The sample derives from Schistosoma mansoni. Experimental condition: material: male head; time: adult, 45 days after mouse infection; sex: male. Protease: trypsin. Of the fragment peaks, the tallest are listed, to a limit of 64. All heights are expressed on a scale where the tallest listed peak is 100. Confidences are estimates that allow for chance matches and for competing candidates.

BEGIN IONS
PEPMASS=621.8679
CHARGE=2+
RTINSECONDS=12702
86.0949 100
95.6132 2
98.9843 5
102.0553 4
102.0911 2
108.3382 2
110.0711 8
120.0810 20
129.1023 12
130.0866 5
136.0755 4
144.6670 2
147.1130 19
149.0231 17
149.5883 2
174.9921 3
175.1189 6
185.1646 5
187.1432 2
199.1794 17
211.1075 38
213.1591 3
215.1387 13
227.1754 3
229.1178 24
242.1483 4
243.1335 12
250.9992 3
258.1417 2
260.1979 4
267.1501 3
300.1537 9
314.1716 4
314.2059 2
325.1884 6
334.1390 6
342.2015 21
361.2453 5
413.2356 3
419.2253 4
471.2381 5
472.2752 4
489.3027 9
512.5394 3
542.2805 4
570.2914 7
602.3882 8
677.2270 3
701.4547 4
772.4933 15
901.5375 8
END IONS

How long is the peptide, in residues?
The peptide has 11 residues.

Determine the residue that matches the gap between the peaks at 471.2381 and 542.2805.
The residue matching the gap of 71.0424 is alanine (A), residue mass 71.0371.

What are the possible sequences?
(+42.01)-SVLEAVLQTLK
Estimated probability: 0.99

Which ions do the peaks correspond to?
[(86.0949, "immonium L/I"), (102.0553, "a(1)"), (129.1023, "y(1)-H2O"), (130.0866, "y(1)-NH3"), (147.1130, "y(1)"), (185.1646, "int. VL-CO"), (187.1432, "int. TL-CO"), (211.1075, "b(2)-H2O"), (213.1591, "int. VL"), (215.1387, "int. TL"), (229.1178, "b(2)"), (242.1483, "int. LQ"), (243.1335, "int. LE"), (260.1979, "y(2)"), (300.1537, "int. EAV"), (314.1716, "int. LEA"), (314.2059, "a(3)"), (342.2015, "b(3)"), (361.2453, "y(3)"), (471.2381, "b(4)"), (472.2752, "y(4)-NH3"), (489.3027, "y(4)"), (542.2805, "b(5)"), (602.3882, "y(5)"), (701.4547, "y(6)"), (772.4933, "y(7)"), (901.5375, "y(8)")]

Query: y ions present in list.
y1, y2, y3, y4, y5, y6, y7 and y8.

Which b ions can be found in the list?
b2, b3, b4 and b5.